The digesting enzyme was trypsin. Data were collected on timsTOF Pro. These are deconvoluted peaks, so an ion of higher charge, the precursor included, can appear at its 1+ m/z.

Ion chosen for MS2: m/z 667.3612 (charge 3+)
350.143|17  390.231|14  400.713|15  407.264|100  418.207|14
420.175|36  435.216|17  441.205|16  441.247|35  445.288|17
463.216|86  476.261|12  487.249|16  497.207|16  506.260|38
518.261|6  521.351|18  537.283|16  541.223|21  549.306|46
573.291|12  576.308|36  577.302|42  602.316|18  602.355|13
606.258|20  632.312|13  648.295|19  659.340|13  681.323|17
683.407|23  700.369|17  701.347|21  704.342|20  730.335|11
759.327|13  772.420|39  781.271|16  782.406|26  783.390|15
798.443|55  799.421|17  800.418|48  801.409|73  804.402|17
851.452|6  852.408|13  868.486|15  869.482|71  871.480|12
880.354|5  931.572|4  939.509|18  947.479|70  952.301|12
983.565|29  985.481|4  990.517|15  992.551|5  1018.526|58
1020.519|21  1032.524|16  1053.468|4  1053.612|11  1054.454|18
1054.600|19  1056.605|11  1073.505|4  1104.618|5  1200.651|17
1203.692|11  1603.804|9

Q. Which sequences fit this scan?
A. KLDQDTVFALAN[Deamidated]YILFK, 99%

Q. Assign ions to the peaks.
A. 400.713 = b7^2+; 407.264 = y3; 659.340 = b12^2+; 683.407 = y5; 701.347 = b6; 772.420 = a7; 782.406 = b7-H2O; 783.390 = b7-NH3; 798.443 = y6; 800.418 = b7; 869.482 = y7; 947.479 = b8; 1018.526 = b9; 1053.612 = y9

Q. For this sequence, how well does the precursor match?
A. By calculation the m/z is 667.3628, which means an error of -2.4 ppm.

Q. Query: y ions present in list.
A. y3, y5, y6, y7 and y9.